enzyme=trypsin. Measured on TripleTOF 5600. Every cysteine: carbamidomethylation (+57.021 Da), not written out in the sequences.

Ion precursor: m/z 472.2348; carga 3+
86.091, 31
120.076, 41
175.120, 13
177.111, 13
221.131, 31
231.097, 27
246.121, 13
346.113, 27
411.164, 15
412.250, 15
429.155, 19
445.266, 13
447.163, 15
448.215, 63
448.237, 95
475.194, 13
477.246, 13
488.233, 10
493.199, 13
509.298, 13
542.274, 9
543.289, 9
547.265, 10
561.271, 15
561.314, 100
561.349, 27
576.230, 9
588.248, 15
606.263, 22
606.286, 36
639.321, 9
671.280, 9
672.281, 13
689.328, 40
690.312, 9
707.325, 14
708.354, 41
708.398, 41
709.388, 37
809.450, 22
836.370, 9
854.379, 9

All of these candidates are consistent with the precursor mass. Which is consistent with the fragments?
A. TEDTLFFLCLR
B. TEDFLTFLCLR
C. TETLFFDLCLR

Candidate B, TEDFLTFLCLR.

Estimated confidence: 99%
Fragment assignments: 561.314: y4; 448.237: y3; 708.398: y5; 689.328: b6-H2O; 606.286: b5; 231.097: b2; 809.450: y6; 707.325: b6; 175.120: y1; 475.194: b4-H2O; 493.199: b4; 836.370: b7-H2O; 854.379: b7